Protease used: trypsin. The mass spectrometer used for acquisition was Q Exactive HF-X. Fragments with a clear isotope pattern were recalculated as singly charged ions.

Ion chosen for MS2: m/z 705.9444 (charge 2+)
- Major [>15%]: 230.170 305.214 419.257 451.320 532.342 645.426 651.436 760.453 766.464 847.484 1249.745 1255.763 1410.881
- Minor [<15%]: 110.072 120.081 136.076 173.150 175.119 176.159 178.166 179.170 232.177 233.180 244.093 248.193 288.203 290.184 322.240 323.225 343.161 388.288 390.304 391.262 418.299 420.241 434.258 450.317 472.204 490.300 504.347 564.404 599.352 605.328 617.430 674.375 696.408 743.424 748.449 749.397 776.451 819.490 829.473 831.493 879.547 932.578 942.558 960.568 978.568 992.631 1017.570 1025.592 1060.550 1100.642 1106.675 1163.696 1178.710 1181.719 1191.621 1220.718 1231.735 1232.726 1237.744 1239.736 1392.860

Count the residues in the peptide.
7 residues long.

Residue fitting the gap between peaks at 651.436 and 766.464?
A gap of 115.028 fits aspartate (D), residue mass 115.027.

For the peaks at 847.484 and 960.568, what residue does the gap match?
The residue matching the gap of 113.084 is leucine or isoleucine (L/I), residue mass 113.084.

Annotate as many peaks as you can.
tag ion 305.214
a1 391.262
b1 419.257
y1 451.320
a2 504.347
b2 532.342
y2 564.404
a3 617.430
b3 645.426
y3 651.436
b4-NH3 743.424
y4-H2O 748.449
b4 760.453
y4 766.464
a5 819.490
b5-H2O 829.473
b5 847.484
y5 879.547
a6 932.578
b6-H2O 942.558
b6 960.568
y6 992.631
precursor 1410.881

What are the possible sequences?
(+304.21)-NLLDSIK(+304.21)
Estimated probability: 99%